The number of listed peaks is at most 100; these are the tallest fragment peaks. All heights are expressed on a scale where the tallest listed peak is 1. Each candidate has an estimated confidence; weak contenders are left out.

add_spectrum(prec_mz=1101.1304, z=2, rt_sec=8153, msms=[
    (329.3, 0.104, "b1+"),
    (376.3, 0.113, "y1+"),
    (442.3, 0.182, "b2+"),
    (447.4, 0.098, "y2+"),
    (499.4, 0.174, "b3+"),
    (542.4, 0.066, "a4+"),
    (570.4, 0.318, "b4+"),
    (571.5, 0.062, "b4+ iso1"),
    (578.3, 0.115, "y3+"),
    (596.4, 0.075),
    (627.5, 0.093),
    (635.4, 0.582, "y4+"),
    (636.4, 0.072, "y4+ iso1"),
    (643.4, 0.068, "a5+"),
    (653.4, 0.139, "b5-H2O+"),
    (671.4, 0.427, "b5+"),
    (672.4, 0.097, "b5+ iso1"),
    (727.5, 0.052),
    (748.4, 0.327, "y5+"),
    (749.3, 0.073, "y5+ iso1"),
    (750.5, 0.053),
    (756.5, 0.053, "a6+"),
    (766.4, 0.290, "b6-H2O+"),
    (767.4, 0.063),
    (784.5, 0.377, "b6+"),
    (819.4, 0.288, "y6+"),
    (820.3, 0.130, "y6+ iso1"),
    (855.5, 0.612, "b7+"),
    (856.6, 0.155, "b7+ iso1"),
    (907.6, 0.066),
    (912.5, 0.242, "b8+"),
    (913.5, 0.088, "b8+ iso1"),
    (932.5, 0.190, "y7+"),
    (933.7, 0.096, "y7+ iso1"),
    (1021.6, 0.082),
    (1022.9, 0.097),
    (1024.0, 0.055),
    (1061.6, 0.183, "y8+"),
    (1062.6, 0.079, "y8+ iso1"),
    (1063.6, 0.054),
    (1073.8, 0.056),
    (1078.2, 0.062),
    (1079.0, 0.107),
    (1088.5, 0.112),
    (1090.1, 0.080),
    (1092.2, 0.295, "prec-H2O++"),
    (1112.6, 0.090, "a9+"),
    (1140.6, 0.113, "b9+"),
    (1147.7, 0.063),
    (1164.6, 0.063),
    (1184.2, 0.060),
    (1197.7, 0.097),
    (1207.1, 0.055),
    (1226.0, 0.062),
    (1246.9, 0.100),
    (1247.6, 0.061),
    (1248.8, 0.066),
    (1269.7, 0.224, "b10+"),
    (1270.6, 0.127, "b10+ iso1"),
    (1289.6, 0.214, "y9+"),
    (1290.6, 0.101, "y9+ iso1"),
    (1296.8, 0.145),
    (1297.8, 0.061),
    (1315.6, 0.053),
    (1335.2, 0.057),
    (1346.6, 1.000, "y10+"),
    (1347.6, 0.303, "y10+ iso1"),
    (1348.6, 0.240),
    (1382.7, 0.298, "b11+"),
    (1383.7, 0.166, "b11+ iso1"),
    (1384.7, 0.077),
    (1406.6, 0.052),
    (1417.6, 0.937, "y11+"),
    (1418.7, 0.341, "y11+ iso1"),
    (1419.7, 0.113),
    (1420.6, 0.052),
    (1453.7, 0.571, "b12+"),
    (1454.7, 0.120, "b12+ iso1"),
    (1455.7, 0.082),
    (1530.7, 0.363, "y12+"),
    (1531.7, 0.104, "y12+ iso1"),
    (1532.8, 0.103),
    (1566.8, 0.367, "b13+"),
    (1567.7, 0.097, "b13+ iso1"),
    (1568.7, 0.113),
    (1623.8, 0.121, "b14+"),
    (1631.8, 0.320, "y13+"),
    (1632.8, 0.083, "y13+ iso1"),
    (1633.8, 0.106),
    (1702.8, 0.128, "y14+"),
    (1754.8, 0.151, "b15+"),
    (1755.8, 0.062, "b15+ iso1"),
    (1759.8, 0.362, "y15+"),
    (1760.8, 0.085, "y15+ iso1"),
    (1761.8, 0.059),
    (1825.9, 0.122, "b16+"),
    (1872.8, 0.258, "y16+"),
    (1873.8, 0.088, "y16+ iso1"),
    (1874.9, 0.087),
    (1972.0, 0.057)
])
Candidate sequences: {"(tmt)-VLGATLAGC(nem)ELALGMAK(tmt)": "very strong, 99%"}
Chemical formula: C92[13C]8H171N21[15N]2O27S2; Mass error: +4.4 ppm; Share of listed intensity explained: 81%; Bond coverage: 16 of 16; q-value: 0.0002; Protein: Perilipin-1 (Plin1, Q8CGN5); Position in protein: 142-158; Taxon: Mus musculus; Residues the ladder does not order: none

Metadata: Taxon: Mus musculus. The proteins underwent trypsin digestion. MS2 spectra: CID, acquired on LTQ Orbitrap Velos. Fragment m/z values are accurate only to about 0.5.